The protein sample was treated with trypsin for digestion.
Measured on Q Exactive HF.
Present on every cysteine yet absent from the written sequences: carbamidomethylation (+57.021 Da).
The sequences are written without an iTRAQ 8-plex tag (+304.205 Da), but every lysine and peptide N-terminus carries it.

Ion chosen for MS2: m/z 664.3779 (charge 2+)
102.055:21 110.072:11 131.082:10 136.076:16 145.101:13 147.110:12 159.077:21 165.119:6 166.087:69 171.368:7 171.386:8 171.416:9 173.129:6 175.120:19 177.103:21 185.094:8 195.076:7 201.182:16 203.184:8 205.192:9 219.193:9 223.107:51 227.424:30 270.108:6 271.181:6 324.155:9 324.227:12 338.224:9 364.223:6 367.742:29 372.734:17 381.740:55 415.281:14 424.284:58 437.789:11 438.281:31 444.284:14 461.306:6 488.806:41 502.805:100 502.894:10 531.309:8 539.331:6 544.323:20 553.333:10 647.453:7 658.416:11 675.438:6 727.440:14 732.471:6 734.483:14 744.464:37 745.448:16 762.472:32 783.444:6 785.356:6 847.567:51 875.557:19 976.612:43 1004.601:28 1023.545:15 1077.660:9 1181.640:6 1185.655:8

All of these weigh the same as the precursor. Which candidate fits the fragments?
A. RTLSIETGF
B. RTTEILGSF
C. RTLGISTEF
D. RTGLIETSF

Option A. How many b and y ions match? 12 for A, 2 for B, 4 for C and 3 for D.

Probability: 99%
Annotation:
- b6²⁺, 502.805
- y1, 166.087
- b4²⁺, 381.740
- y2, 223.107
- a5, 847.567
- a6, 976.612
- b4-H2O, 744.464
- b4, 762.472
- b5²⁺, 438.281
- b6, 1004.601
- internal TG, 159.077
- E immonium, 102.055
- b7-H2O²⁺, 544.323
- b5, 875.557
- b4-H2O²⁺, 372.734
- b4-NH3, 745.448
- a4, 734.483
- b3-NH3, 658.416
- b7²⁺, 553.333
- internal TG-CO, 131.082
- y3, 324.155
- a3, 647.453
- b3, 675.438
- b1, 461.306